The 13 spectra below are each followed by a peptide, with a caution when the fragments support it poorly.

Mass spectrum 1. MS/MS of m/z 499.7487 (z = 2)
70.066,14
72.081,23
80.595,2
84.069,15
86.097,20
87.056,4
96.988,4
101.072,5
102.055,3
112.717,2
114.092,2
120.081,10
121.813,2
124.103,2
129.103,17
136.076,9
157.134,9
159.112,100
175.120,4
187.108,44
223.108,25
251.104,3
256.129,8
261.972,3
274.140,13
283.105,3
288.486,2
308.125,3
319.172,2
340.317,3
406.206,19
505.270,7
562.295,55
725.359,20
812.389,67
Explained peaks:
- 72.081: imm(V)
- 136.076: imm(Y)
- 159.112: a2
- 175.120: y1
- 187.108: b2
- 223.108: int(SY-28)
- 251.104: int(SY)
- 256.129: b3-18
- 274.140: b3
- 308.125: int(SYG)
- 319.172: y3
- 406.206: y4
- 505.270: y5
- 562.295: y6
- 725.359: y7
- 812.389: y8
First choice: SVSYGVSSGR (very strong, 99%)
Error: -0.0 ppm | Neutral mass: 997.483 Da | Order not fixed by the main ion series: S1-V2, S8-G9

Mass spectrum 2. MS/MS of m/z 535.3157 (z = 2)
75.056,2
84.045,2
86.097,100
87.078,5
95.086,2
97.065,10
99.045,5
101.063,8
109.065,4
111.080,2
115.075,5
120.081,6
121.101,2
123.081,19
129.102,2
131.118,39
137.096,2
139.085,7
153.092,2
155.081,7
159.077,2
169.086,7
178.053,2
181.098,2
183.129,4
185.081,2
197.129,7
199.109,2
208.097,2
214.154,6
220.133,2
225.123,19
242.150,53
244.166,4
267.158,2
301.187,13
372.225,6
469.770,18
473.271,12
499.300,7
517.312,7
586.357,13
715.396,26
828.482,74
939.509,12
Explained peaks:
- 84.045: imm(E-18)
- 86.097: imm(L/I)
- 129.102: y1-18
- 155.081: int(GP)
- 214.154: a2
- 225.123: b2-17
- 242.150: b2
- 244.166: y2
- 301.187: y3
- 372.225: y4
- 469.770: y9-18^2
- 473.271: y5
- 586.357: y6
- 715.396: y7
- 828.482: y8
- 939.509: y9-17
First choice: LQLEITAGPK (very strong, 99%)
Error: -1.0 ppm | Neutral mass: 1068.617 Da | Order not fixed by the main ion series: L1-Q2, P9-K10

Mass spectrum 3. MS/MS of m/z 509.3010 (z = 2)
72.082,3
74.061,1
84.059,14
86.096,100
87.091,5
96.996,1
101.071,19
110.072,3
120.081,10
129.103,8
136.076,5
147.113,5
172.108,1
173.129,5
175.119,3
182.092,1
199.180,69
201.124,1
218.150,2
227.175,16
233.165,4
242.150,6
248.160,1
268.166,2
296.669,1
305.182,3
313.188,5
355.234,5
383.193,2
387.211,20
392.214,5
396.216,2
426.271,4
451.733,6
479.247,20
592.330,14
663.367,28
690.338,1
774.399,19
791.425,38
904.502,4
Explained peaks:
- 86.096: imm(L/I)
- 101.071: imm(Q)
- 129.103: y1-18
- 147.113: y1
- 199.180: a2
- 201.124: y2-17
- 218.150: y2
- 227.175: b2
- 242.150: int(IQ)
- 296.669: y6^2
- 305.182: y3
- 313.188: int(IQA)
- 355.234: b3
- 387.211: y8-18^2
- 392.214: y4
- 396.216: y8^2
- 426.271: b4
- 479.247: y5
- 592.330: y6
- 663.367: y7
- 774.399: y8-17
- 791.425: y8
- 904.502: y9
First choice: IIQAISSSAK (very strong, 99%)
Error: +0.8 ppm | Neutral mass: 1016.587 Da | Order not fixed by the main ion series: none

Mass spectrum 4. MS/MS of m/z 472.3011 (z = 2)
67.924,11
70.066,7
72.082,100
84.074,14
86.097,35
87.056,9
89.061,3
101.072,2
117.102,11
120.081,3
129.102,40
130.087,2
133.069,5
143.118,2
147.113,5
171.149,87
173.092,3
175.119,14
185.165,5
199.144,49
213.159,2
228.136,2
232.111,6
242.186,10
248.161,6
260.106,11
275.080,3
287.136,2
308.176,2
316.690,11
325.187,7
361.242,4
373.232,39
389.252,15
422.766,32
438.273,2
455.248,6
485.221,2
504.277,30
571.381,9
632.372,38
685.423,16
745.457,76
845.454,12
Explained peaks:
- 72.082: imm(V)
- 86.097: imm(L/I)
- 171.149: a2
- 175.119: y1
- 185.165: int(VL-28)
- 199.144: b2
- 213.159: int(VL)
- 242.186: int(LK)
- 308.176: y5-17^2
- 316.690: y5^2
- 373.232: y6^2
- 389.252: y3
- 422.766: y7^2
- 504.277: y4
- 632.372: y5
- 745.457: y6
First choice: VVLKDTLR (very strong, 99%)
Error: +1.5 ppm | Neutral mass: 942.588 Da | Order not fixed by the main ion series: T6-L7

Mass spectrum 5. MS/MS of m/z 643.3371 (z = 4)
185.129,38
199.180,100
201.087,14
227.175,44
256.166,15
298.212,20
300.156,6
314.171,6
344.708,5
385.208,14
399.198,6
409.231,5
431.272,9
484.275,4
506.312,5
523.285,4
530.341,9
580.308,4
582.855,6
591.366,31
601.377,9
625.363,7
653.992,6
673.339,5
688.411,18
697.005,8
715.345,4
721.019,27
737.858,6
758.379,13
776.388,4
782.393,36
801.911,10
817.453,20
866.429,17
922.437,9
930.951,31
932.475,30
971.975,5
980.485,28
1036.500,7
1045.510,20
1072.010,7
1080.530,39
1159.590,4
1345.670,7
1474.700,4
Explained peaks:
- 185.129: int(IA)
- 199.180: a2
- 201.087: int(AE)
- 227.175: b2
- 256.166: int(ALA)
- 298.212: b3
- 300.156: int(AEV)
- 314.171: int(LAE)
- 344.708: y6^2
- 385.208: int(ALAE)
- 409.231: y7^2
- 431.272: y3
- 523.285: y9^2
- 530.341: y4
- 580.308: y10^2
- 601.377: y5
- 653.992: y17^3
- 673.339: y12^2
- 688.411: y6
- 697.005: y18^3
- 737.858: y13^2
- 758.379: y20^3
- 801.911: y14^2
- 817.453: y7
- 866.429: y15^2
- 922.437: y16-17^2
- 930.951: y16^2
- 932.475: y8
- 971.975: y17-17^2
- 980.485: y17^2
- 1036.500: y18-17^2
- 1072.010: y19-17^2
- 1080.530: y19^2
- 1345.670: y12
- 1474.700: y13
First choice: IIALAEVEEKEGENLDESAVQKR (very strong, 99%)
Error: -1.6 ppm | Neutral mass: 2569.319 Da | Order not fixed by the main ion series: G12-E13, Q21-R23

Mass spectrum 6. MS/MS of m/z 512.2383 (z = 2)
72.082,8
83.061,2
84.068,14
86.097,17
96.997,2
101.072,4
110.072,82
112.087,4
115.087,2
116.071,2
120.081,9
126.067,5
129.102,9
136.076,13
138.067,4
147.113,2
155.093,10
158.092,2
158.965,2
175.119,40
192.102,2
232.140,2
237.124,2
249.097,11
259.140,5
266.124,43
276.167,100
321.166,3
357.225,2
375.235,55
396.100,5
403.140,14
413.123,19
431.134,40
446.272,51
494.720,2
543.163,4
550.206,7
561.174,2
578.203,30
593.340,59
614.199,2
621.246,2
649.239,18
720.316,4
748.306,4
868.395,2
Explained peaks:
- 72.082: imm(V)
- 110.072: imm(H)
- 112.087: imm(R-17)
- 136.076: imm(Y)
- 158.092: y1-17
- 175.119: y1
- 259.140: y2-17
- 276.167: y2
- 357.225: y3-18
- 375.235: y3
- 621.246: a5
- 649.239: b5
- 720.316: a6
- 748.306: b6
- 868.395: y7-18
First choice: HYSM(ox)NVTR (strong, 90%)
Error: +1.6 ppm | Neutral mass: 1022.462 Da | Order not fixed by the main ion series: H1-N5

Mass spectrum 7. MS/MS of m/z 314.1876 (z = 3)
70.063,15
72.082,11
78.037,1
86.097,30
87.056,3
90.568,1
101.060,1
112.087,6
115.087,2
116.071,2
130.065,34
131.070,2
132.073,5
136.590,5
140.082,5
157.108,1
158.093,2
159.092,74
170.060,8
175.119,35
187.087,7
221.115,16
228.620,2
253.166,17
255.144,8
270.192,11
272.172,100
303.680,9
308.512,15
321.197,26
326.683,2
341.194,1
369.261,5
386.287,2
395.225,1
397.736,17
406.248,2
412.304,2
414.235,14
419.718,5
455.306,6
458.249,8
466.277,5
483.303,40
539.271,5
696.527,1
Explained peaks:
- 72.082: imm(V)
- 86.097: imm(L/I)
- 87.056: imm(N)
- 112.087: imm(R-17)
- 136.590: y2^2
- 157.108: y1-18
- 158.093: y1-17
- 159.092: imm(W)
- 175.119: y1
- 221.115: y3-17^2
- 253.166: b2-17
- 255.144: y2-17
- 270.192: b2
- 272.172: y2
- 308.512: precursor-17^3
- 326.683: b5-17^2
- 369.261: b3
- 414.235: y6^2
- 455.306: a4
- 458.249: y3
- 466.277: b4-17
- 483.303: b4
First choice: LRVNWPR (very strong, 99%)
Error: +0.7 ppm | Neutral mass: 939.541 Da | Order not fixed by the main ion series: none

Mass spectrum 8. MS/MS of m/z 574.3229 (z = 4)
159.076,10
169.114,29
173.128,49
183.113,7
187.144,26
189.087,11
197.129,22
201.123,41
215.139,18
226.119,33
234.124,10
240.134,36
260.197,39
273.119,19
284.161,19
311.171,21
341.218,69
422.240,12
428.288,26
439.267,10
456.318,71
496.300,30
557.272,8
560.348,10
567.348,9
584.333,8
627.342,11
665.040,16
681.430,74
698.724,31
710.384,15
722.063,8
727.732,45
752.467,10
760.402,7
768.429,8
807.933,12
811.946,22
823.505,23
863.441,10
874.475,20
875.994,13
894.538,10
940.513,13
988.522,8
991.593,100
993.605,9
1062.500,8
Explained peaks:
- 173.128: a2
- 183.113: b2-18
- 187.144: int(TL-28)
- 189.087: int(ST)
- 197.129: int(PV)
- 201.123: b2
- 215.139: int(TL)
- 226.119: int(PQ)
- 240.134: int(PAA)
- 260.197: y2
- 284.161: b3-18
- 311.171: int(PAAA)
- 341.218: y6^2
- 422.240: int(PQPV)
- 456.318: y4
- 496.300: y10^2
- 560.348: y11^2
- 567.348: y5-17
- 584.333: y17^3
- 627.342: y18^3
- 665.040: y19^3
- 681.430: y6
- 698.724: y20^3
- 727.732: y21^3
- 752.467: y7
- 768.429: y15^2
- 811.946: y16^2
- 823.505: y8
- 875.994: y17^2
- 894.538: y9
- 940.513: y18^2
- 991.593: y10
First choice: LSTLEKSSNSQKPAAAPQPVIK (very strong, 99%)
Error: -0.7 ppm | Neutral mass: 2293.262 Da | Order not fixed by the main ion series: S8-Q11, P17-Q18, P19-V20, I21-K22

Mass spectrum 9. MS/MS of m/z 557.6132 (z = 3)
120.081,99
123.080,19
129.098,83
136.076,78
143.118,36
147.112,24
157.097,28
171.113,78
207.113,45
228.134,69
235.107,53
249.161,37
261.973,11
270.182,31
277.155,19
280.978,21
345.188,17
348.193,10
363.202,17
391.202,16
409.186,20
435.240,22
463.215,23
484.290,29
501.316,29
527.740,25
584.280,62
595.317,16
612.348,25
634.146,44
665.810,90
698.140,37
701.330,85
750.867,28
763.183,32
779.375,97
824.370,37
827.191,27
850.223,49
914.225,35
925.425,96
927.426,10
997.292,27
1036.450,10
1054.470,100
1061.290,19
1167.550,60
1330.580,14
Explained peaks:
- 136.076: imm(Y)
- 143.118: a2
- 147.112: y1
- 157.097: int(GV)
- 171.113: b2
- 207.113: int(AY-28)
- 228.134: int(GVA)
- 235.107: int(AY)
- 249.161: int(YL-28)
- 270.182: b3
- 277.155: int(YL)
- 348.193: int(AYL)
- 435.240: y3
- 463.215: y7^2
- 527.740: y8^2
- 584.280: y9^2
- 665.810: y10^2
- 701.330: y11^2
- 750.867: y12^2
- 779.375: y13^2
- 824.370: y6
- 925.425: y7
- 1036.450: y8-18
- 1054.470: y8
- 1167.550: y9
First choice: IGVAYLETC(cam)TQC(cam)KK (very strong, 99%)
Error: +0.6 ppm | Neutral mass: 1669.818 Da | Order not fixed by the main ion series: C9-Q11, C12-K13

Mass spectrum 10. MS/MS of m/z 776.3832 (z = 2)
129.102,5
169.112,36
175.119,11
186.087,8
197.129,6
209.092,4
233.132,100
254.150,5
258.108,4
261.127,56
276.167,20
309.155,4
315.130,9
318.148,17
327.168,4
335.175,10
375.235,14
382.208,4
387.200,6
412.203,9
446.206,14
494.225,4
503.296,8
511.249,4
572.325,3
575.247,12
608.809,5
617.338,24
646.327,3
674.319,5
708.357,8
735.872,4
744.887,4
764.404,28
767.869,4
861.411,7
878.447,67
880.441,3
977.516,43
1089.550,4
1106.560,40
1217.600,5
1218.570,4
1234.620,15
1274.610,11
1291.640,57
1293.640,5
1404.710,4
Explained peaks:
- 175.119: y1
- 186.087: int(GQ)
- 197.129: b2-64
- 233.132: a2
- 254.150: b3-64
- 258.108: int(QE)
- 261.127: b2
- 276.167: y2
- 315.130: int(GQE)
- 318.148: b3
- 375.235: y3
- 382.208: b4-64
- 446.206: b4
- 503.296: y4
- 511.249: b5-64
- 575.247: b5
- 608.809: y10-18^2
- 617.338: y5
- 646.327: y11^2
- 674.319: b6
- 764.404: y6
- 767.869: precursor-17^2
- 878.447: y7
- 977.516: y8
- 1106.560: y9
- 1217.600: y10-17
- 1234.620: y10
- 1274.610: y11-17
- 1291.640: y11
First choice: M(ox)LGQEVNFNQVTR (very strong, 99%)
Error: +0.5 ppm | Neutral mass: 1550.752 Da | Order not fixed by the main ion series: M1-L2

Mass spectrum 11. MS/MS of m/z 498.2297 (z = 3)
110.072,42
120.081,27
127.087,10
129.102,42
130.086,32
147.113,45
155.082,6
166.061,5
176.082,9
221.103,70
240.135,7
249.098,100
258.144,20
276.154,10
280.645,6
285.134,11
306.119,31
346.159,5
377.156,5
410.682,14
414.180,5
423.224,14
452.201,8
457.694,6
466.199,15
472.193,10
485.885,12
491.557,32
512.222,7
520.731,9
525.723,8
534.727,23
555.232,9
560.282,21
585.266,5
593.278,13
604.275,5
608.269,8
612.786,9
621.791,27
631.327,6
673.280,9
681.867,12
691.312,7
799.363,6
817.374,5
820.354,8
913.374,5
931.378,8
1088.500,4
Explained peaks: -
First choice: no peptide assigned
Neutral mass: 1491.667 Da

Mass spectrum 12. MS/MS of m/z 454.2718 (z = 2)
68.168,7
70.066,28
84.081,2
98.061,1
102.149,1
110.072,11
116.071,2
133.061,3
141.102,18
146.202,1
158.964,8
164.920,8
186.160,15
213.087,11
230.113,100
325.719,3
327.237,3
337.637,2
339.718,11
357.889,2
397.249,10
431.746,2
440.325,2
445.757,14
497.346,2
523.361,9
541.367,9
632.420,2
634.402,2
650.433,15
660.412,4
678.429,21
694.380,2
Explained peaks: -
First choice: no peptide assigned
Neutral mass: 906.529 Da

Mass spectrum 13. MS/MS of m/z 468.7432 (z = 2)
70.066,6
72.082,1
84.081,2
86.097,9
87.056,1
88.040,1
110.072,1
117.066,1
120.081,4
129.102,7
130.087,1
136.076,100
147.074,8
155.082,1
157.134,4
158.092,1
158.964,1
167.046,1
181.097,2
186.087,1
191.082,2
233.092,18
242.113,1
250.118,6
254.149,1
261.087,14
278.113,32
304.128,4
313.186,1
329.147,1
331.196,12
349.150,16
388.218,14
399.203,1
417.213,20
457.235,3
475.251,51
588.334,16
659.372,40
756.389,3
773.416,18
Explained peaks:
- 84.081: imm(K-17)
- 86.097: imm(L/I)
- 87.056: imm(N)
- 136.076: imm(Y)
- 147.074: y1
- 250.118: a2
- 261.087: b2-17
- 278.113: b2
- 313.186: y3-18
- 331.196: y3
- 659.372: y6
- 756.389: y7-17
- 773.416: y7
First choice: YNEAKIAQ (very weak, 30%); else YNAEKIAQ (very weak, 5%)
Neutral mass: 935.472 Da

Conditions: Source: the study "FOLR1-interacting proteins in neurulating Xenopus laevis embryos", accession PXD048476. Organism(s): Xenopus laevis. The enzyme used for digestion was trypsin. These spectra were measured on Q Exactive.